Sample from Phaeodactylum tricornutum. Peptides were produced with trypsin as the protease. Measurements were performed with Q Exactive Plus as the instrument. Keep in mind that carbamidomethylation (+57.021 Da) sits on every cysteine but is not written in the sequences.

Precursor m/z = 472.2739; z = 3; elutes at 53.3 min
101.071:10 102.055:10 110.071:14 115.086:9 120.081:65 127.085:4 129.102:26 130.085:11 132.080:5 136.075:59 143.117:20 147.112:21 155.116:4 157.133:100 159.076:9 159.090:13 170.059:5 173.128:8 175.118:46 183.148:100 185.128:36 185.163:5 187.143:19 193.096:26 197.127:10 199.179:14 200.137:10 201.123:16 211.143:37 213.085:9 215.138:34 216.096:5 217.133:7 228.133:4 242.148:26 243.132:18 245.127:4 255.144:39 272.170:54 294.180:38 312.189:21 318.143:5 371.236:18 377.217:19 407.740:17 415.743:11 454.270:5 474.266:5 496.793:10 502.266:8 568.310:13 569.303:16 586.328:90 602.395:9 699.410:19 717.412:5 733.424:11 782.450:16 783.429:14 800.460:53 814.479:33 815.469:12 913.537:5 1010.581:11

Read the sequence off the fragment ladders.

Precursor record: m/z 472.2739 | charge 3+ | neutral mass 1413.800 Da.

The y-ion series, read from the C-terminus, with a start of 19.018 (water plus a proton):
y1 175.118: +156.100 = R
y2 272.170: +97.052 = P
y3 371.236: +99.066 = V
y5 586.328: +215.092 = a gap consistent with N + T, or Q + S
y6 699.410: +113.082 = L/I
y7 800.460: +101.050 = T
y8 913.537: +113.077 = L/I
y9 1010.581: +97.044 = P
Spacing between the final y ion and MH+: 404.23 = unidentified residues

b series, N-terminal end first, starting from the mass of a proton (1.007):
b2 185.128: +184.121 = a gap consistent with A + L/I
b3 242.148: +57.020 = G
b5 502.266: +260.118 = a gap consistent with L/I + M(+15.99), or P + Y

b 242.148 plus y 1010.581 differs from the neutral mass plus two protons by 163.09 = Y

Sequence with mass gaps: [184.121]GYPLTL[215.092]VPR. Leu and Ile weigh the same, so both are written L.

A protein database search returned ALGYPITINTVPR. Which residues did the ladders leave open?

AL accounts for the 184.121 gap (calc. 184.121).
NT accounts for the 215.092 gap (calc. 215.091).
Peptide mass: 1413.798 Da (calculated).

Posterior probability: 0.99
Assigned peaks: internal-PI-CO at 183.148; a2 at 157.133; y5 at 586.328; Y immonium at 136.075; y2 at 272.170; y7 at 800.460; y1 at 175.118; y2-NH3 at 255.144; internal-PIT-H2O at 294.180; internal-PI at 211.143; b2 at 185.128; internal-IT at 215.138; b3 at 242.148; internal-PIT at 312.189; internal-IT-CO at 187.143; y6 at 699.410; y3 at 371.236; y7-H2O at 782.450; y5-NH3 at 569.303; internal-TV at 201.123; y7-NH3 at 783.429; y5-H2O at 568.310; y9 at 1010.581; internal-VP at 197.127; y9-H2O 2+ at 496.793; b5 at 502.266; internal-TV-CO at 173.128; y4-H2O at 454.270; internal-GYP at 318.143; y8 at 913.537; a5 at 474.266; internal-NT at 216.096; y4-NH3 2+ at 228.133